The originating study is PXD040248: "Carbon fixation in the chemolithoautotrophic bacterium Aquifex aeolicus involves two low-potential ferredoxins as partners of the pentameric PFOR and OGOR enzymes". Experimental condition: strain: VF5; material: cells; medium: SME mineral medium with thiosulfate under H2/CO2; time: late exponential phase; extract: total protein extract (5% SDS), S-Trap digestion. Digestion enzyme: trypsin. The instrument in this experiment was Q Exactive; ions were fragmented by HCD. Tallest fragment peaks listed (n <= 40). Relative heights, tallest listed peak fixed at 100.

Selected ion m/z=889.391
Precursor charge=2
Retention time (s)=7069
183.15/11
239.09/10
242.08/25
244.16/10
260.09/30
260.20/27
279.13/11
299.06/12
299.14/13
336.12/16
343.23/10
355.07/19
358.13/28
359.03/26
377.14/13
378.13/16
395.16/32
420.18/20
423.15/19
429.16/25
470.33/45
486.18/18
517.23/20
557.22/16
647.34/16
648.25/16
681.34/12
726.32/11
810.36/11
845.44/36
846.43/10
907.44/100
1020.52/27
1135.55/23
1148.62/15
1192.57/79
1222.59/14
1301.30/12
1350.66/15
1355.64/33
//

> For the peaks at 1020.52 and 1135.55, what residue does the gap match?
That is a gap of 115.03, so it matches aspartate (D) (residue mass 115.03).

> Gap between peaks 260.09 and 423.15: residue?
The residue mass of tyrosine (Y) is 163.06, which matches the gap of 163.06.

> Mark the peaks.
y7: 907.44
y10: 1192.57
y11: 1355.64
a4: 395.16
b3: 260.09
y2: 260.20
y8: 1020.52
b3-H2O: 242.08
y9: 1135.55
b4: 423.15
internal PEEYE: 648.25
internal YGD: 336.12

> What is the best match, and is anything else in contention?
GSDYYGDLPEEYEIK (0.99)

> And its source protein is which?
Aminodeoxychorismate lyase (pabC, O67538), residues 72 to 86.